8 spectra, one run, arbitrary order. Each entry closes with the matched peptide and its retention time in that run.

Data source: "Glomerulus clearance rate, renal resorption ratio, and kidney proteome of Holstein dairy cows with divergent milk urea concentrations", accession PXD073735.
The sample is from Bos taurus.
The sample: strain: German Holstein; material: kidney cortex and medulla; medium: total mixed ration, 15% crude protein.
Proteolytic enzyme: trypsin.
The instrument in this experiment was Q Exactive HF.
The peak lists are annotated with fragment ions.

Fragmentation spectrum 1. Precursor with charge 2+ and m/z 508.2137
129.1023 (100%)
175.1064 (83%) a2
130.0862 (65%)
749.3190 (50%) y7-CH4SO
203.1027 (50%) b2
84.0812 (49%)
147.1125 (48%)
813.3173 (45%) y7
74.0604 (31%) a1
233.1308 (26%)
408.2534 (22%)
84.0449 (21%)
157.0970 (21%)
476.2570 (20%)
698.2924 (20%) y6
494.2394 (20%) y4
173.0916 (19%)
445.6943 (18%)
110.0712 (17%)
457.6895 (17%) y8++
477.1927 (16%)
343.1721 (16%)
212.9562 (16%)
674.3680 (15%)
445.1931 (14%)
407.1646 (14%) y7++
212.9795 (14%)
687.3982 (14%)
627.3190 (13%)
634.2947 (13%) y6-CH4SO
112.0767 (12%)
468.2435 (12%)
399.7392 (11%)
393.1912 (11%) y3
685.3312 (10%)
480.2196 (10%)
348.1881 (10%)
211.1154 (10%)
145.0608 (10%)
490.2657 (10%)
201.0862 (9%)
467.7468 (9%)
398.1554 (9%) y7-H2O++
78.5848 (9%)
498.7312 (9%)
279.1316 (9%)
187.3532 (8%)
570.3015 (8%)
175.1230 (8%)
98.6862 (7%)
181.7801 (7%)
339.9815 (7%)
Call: TTDGM[Oxidation]TAM[Oxidation]R (0.99)
RT: 8.2 min

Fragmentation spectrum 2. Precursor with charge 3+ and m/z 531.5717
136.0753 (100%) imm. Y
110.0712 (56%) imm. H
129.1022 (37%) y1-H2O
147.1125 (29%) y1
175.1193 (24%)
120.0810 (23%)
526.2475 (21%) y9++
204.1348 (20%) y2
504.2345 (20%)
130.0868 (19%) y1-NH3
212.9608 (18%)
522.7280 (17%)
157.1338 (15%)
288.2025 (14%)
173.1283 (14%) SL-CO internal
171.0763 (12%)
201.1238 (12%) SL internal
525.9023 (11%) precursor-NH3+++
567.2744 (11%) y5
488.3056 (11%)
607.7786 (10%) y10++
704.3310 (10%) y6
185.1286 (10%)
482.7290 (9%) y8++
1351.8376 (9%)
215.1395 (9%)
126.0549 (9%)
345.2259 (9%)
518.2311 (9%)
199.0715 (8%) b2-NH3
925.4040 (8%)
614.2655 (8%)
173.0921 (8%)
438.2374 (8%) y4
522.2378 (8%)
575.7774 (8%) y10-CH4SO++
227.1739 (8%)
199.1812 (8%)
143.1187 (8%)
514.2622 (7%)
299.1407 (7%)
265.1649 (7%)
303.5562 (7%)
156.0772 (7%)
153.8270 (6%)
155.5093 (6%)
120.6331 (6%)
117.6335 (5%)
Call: QSYYSLM[Oxidation]HEAYGK (0.99)
RT: 39.5 min

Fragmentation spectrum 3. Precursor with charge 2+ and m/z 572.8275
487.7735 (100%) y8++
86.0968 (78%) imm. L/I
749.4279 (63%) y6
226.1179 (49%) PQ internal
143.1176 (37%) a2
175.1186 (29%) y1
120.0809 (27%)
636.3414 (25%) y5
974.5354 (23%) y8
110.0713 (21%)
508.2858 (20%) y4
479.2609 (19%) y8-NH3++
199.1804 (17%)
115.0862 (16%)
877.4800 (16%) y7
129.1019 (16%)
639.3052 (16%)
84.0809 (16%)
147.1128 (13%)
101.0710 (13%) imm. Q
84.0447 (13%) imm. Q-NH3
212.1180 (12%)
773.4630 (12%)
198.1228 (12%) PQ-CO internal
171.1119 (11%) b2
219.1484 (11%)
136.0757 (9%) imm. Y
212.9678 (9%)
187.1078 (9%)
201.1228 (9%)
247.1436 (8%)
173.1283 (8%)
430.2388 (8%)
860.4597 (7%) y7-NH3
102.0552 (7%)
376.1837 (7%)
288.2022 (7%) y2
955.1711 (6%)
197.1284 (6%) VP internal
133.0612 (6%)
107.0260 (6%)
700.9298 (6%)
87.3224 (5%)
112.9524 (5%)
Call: AVPQLQGYLR (0.99)
RT: 61.2 min

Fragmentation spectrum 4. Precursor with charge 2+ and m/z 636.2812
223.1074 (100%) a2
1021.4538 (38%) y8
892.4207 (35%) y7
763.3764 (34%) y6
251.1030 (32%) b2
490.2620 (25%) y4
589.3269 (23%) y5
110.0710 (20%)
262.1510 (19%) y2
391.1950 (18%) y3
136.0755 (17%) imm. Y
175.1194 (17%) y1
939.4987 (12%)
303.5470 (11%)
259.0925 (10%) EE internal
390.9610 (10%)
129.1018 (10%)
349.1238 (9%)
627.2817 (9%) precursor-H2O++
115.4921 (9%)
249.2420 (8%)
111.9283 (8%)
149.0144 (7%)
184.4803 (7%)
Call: SYEEC[Propionamide]VVESR (0.99)
RT: 34.8 min

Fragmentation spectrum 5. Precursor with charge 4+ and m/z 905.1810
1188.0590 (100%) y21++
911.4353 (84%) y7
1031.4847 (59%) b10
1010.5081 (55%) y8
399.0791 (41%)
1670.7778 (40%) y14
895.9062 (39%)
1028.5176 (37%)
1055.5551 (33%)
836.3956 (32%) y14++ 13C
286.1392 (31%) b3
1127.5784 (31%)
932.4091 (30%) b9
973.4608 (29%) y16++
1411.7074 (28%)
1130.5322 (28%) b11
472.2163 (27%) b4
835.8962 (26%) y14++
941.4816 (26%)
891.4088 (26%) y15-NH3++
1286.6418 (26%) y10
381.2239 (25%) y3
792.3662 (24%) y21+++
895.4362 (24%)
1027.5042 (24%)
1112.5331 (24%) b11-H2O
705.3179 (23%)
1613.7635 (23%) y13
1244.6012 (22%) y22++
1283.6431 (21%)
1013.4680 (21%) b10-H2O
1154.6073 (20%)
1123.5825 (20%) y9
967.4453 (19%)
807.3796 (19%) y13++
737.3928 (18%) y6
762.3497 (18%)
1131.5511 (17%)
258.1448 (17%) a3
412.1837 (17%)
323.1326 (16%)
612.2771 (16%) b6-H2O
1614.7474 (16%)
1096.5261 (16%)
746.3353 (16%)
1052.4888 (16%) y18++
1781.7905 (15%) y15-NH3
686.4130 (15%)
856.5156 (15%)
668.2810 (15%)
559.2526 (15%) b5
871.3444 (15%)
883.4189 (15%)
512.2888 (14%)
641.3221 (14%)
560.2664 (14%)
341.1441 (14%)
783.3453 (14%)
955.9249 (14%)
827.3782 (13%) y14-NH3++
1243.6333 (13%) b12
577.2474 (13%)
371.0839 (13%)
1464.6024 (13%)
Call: DGLWSASSQVVLPSSSAFQGPDDYLVC[Propionamide]EVQHPK (0.90)
RT: 83.9 min

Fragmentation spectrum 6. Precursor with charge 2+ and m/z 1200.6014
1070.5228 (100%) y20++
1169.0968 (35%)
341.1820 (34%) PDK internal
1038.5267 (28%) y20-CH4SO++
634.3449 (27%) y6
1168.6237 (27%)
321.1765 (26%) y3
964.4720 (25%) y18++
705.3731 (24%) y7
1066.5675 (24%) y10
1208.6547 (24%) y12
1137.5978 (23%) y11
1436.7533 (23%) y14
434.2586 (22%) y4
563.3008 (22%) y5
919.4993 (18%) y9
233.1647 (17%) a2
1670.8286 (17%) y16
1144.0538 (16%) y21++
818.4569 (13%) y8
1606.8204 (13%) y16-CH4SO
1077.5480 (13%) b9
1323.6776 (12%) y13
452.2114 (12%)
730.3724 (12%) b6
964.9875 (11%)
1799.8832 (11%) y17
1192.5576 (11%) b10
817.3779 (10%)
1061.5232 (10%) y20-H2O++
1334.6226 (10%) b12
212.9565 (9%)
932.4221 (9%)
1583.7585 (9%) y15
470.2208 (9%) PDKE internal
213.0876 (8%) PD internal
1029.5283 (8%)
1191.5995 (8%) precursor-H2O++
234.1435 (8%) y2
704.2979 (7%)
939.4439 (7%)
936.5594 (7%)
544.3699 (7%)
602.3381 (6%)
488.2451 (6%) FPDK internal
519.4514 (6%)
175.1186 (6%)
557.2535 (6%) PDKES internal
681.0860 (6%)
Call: LFPDKESM[Oxidation]LDAAFTLAAEISSK (0.99)
RT: 86.9 min

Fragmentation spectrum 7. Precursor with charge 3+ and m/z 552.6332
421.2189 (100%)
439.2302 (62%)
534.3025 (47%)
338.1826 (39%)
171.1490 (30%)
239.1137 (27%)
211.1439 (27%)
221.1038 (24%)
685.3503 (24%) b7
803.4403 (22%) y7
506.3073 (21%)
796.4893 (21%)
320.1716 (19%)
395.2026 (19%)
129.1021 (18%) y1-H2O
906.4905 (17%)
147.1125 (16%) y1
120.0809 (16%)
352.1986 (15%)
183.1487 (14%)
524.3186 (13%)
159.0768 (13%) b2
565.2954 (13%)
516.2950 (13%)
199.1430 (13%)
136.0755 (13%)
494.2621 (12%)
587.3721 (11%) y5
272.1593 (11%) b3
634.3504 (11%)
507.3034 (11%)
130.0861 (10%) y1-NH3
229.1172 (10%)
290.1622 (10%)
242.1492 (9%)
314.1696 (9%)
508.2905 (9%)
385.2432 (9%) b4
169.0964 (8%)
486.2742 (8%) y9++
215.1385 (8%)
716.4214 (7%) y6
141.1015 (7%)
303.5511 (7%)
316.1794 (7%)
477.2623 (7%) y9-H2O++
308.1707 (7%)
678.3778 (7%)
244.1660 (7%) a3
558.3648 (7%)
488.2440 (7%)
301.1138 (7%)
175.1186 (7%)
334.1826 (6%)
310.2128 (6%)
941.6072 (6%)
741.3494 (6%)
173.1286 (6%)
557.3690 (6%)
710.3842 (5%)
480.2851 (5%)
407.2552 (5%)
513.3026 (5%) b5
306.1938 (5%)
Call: TGILQGDPASEVEIVK (0.99)
RT: 69.2 min

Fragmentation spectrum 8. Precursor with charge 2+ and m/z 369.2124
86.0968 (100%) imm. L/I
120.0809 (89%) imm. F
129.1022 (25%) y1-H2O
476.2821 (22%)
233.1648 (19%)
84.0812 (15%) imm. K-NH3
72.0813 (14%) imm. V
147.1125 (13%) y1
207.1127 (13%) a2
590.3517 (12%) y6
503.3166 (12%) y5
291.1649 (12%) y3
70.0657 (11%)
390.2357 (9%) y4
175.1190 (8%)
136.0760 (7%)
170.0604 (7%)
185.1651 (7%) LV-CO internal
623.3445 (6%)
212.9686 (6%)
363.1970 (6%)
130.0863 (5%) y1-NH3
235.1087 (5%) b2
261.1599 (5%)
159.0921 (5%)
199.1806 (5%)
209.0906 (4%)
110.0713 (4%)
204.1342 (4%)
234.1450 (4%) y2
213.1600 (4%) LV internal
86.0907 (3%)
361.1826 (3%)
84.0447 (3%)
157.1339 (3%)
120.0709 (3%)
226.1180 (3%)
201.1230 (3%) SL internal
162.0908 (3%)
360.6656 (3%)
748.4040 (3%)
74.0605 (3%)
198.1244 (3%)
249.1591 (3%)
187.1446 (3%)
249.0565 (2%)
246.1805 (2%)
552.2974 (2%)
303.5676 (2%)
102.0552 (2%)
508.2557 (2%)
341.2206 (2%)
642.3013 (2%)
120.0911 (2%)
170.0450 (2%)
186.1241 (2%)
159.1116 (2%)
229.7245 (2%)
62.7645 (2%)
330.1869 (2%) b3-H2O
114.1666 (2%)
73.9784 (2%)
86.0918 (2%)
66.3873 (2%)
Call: FSLVGSK (0.99)
RT: 44.7 min